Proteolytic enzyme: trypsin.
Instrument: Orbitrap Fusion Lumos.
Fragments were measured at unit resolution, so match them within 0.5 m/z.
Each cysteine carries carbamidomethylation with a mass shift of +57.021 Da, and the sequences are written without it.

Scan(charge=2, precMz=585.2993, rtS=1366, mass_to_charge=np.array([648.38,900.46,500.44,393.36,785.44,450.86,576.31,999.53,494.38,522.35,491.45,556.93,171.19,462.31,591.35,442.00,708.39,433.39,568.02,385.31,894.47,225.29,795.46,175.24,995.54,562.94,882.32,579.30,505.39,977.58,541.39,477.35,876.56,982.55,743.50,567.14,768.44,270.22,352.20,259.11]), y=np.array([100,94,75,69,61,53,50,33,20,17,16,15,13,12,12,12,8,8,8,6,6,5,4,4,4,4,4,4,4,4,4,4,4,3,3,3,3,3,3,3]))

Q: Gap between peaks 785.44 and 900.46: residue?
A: A residue mass of 115.03, that of aspartate (D), matches the observed gap of 115.02.

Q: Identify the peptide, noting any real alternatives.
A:
  GLVDHGESVTR, 0.99

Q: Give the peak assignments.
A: b2 = 171.19; y1 = 175.24; y2-NH3 = 259.11; b3 = 270.22; b4 = 385.31; y7(2+) = 393.36; y8-H2O(2+) = 442.00; y8(2+) = 450.86; y4 = 462.31; y9-H2O(2+) = 491.45; a5 = 494.38; y9(2+) = 500.44; b5 = 522.35; y10(2+) = 556.93; precursor-H2O(2+) = 576.31; b6 = 579.30; y5 = 591.35; y6 = 648.38; b7 = 708.39; y7-NH3 = 768.44; y7 = 785.44; b8 = 795.46; b9-H2O = 876.56; b9 = 894.47; y8 = 900.46; b10-H2O = 977.58; y9-NH3 = 982.55; b10 = 995.54; y9 = 999.53

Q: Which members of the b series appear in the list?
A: b2, b3, b4, b5, b6, b7, b8, b9 and b10.

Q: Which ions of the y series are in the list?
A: y1, y4, y5, y6, y7, y8, y9 and y10.

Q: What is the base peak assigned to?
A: m/z: 648.38 | Ion: y6 | Description: the last 6 residues (GESVTR), charge 1+

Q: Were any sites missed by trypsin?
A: No missed cleavages.